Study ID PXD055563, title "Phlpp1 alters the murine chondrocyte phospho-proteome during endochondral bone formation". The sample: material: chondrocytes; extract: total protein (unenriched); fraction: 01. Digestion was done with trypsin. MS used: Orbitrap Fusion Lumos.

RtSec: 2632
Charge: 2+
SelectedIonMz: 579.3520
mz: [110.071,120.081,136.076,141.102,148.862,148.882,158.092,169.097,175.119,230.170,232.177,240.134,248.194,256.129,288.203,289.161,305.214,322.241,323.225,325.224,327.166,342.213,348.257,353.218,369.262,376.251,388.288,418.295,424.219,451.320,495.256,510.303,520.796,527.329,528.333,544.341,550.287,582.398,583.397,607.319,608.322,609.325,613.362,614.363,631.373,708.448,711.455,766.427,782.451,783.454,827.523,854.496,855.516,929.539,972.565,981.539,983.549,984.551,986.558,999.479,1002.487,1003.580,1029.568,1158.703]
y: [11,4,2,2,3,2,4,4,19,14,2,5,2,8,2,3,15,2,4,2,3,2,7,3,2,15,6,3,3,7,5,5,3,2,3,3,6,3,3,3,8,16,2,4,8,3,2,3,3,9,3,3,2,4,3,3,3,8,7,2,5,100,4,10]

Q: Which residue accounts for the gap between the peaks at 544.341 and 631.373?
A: Gap 87.032: serine (S), residue mass 87.032.

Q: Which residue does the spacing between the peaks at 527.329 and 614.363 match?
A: With a residue mass of 87.032, serine (S) matches the gap of 87.034.

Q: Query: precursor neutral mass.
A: That works out to 1156.689 Da: (m/z − 1.00728) × 2.

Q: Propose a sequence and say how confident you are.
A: [+304.2071]-APASPAAIR (firm)

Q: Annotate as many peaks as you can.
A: 175.12: y1; 376.25: b1; 305.21: tag ion; 631.37: b4; 348.26: a1; 510.30: y5-NH3; 158.09: y1-NH3; 614.36: y6; 782.45: y8; 544.34: b3; 288.20: y2; 527.33: y5; 613.36: b4-H2O; 342.21: y3-NH3

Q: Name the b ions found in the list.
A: b1, b3 and b4.

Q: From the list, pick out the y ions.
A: y1, y2, y5, y6 and y8.